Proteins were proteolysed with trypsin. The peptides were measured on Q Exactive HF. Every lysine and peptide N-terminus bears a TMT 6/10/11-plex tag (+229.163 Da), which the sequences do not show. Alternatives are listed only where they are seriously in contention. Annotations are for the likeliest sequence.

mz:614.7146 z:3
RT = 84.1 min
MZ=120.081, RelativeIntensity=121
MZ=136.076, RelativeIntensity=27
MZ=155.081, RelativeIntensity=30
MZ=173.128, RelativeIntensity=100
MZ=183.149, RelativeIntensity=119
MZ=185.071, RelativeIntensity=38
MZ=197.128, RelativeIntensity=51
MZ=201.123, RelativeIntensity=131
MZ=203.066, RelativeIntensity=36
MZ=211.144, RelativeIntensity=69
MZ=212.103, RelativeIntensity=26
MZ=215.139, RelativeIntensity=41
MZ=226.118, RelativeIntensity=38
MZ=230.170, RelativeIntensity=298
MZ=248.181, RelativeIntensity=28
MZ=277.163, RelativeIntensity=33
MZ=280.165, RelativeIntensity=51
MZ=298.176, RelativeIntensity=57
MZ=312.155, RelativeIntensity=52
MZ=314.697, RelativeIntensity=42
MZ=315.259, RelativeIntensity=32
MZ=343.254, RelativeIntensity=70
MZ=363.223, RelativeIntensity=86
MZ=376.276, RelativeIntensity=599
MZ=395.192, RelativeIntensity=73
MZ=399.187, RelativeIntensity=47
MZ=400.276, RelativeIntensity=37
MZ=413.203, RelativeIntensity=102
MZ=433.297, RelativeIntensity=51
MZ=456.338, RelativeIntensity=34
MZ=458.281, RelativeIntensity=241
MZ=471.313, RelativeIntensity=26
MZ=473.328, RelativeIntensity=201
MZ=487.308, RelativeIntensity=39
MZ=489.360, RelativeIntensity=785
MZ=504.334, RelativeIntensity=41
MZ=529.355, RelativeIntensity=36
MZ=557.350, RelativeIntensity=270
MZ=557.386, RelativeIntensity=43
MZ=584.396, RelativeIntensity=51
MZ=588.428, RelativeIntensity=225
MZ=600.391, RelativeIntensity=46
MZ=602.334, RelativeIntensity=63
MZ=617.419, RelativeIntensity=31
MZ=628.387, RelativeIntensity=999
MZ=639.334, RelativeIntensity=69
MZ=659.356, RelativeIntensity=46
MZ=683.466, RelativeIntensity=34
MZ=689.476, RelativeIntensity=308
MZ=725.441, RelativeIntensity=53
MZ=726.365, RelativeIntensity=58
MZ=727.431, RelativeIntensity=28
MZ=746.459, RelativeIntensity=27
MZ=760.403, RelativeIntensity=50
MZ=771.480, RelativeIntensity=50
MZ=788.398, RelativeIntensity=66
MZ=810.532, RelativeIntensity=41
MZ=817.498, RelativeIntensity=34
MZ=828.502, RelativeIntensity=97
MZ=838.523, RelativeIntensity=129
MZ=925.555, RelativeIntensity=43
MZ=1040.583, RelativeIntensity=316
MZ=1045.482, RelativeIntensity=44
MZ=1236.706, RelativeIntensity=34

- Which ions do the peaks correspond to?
  376.276	y1
489.360	y2
588.428	y3
689.476	y4
343.254	b1
458.281	b2
557.350	b3
628.387	b4
725.441	b5
838.523	b6
925.555	b7
1040.583	b8
1236.706	b10-H2O
315.259	a1
529.355	a3
600.391	a4
810.532	a6
173.128	int. IS-CO
183.149	int. PI-CO
197.128	int. IT-H2O
201.123	int. IS
203.066	int. SD
211.144	int. PI
215.139	int. IT
280.165	int. PIS-H2O
298.176	int. PIS
413.203	int. PISD
230.170	intact tag

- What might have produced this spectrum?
  1) LDVAPISDITVIK (very high)

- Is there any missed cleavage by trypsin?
  None.